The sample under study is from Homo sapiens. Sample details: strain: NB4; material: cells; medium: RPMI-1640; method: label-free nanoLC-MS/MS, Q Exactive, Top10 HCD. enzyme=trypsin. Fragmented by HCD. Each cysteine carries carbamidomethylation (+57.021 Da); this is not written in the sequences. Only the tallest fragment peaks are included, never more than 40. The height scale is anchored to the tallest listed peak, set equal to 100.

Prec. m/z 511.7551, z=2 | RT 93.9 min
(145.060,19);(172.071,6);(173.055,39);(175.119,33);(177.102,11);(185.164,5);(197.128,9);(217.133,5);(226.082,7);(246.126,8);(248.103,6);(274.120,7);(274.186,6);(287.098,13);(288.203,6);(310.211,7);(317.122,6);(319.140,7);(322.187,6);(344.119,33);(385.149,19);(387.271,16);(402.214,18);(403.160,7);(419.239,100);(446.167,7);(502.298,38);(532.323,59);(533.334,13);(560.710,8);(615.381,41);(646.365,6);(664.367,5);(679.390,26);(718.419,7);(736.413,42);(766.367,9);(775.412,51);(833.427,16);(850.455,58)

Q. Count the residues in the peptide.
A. Residues: 8.

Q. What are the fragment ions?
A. [(145.060, "a_1"), (172.071, "internal NG"), (173.055, "b_1"), (175.119, "y_1"), (287.098, "b_2"), (319.140, "internal NGF"), (322.187, "y_2"), (344.119, "b_3"), (402.214, "y_3-NH3"), (419.239, "y_3"), (532.323, "y_4"), (679.390, "y_5"), (736.413, "y_6"), (833.427, "y_7-NH3"), (850.455, "y_7")]

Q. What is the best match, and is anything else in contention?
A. [Carbamyl]-ENGFLPFR
Chance of being right: 0.99